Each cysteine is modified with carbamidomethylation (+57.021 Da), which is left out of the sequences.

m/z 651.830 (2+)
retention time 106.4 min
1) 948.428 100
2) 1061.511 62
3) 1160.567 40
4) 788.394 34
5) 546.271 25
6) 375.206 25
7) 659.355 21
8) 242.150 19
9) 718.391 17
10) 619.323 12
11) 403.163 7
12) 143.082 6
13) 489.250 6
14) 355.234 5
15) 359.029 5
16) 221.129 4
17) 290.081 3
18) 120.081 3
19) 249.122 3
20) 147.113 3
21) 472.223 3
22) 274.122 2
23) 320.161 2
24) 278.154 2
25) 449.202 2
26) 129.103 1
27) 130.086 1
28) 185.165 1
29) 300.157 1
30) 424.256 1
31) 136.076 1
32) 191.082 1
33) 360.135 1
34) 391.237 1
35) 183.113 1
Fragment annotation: 147.113 = y1, 278.154 = y2, 375.206 = y3, 489.250 = y4, 546.271 = y5, 659.355 = y6, 788.394 = y7, 948.428 = y8, 1061.511 = y9, 143.082 = b1, 242.150 = b2, 355.234 = b3, 129.103 = y1-H2O, 130.086 = y1-NH3, 472.223 = y4-NH3, 274.122 = internal LC, 290.081 = internal CE, 300.157 = internal ELG, 403.163 = internal LCE
Proposed peptide: (+43.01)-VVLCELGNPMK, 0.85
Mods: carbamylation on the N-terminus; Molecular formula: C55H95N15O17S2; Monoisotopic mass: 1301.6472 Da; From protein: Integrin alpha-IIb (ITGA2B, P08514)

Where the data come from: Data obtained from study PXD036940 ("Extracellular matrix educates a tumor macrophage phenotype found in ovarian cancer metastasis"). Biological source: Homo sapiens. Recorded for this sample: clinical group: ovarian cancer metastasis; extract: ECM enrichment, urea solubilization, trypsin digest. The digestion used trypsin. Instrument | Q Exactive.